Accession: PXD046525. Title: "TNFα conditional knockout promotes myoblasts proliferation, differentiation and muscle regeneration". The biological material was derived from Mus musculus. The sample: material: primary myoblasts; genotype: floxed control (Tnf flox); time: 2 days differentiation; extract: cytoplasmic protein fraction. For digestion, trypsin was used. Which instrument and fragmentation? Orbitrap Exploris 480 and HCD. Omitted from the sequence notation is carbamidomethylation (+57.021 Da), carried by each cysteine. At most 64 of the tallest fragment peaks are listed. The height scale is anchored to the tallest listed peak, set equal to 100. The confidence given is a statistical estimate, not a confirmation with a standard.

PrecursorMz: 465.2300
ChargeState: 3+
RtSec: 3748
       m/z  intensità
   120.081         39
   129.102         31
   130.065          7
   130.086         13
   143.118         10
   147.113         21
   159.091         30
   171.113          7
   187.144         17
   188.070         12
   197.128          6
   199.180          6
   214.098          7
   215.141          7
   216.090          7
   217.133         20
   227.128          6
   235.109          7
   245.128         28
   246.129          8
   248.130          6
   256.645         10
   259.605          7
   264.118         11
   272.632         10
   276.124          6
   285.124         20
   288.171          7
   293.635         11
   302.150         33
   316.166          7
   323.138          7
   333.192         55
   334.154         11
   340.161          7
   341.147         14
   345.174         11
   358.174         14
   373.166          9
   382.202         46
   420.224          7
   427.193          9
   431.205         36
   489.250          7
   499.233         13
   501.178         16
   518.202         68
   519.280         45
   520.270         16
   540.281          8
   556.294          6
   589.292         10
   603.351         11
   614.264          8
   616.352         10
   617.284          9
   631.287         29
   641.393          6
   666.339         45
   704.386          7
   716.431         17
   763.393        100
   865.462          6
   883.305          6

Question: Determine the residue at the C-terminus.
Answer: K, that is, lysine.

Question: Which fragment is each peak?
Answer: 147.113 = y1 +K, 333.192 = y2 +W, 666.339 = y4 +FW, 763.393 = y5 +P, 382.202 = y5²⁺, 358.174 = b3 +NDK, 518.202 = b4 +C, 259.605 = b4²⁺, 631.287 = b5 +I, 129.102 = y1-H2O, 130.086 = y1-NH3, 316.166 = y2-NH3, 340.161 = b3-H2O, 341.147 = b3-NH3, 501.178 = b4-NH3, 614.264 = b5-NH3, 217.133 = int. PF-CO, 245.128 = int. PF, 334.154 = int. FW, 373.166 = int. WW, 431.205 = int. PFW, 617.284 = int. PFWW, 120.081 = Imm-F, 159.091 = Imm-W

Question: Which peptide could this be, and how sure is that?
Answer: NDKCIPFWWK
ID confidence: 99%

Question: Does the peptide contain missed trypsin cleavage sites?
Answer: Yes, 1: after K3.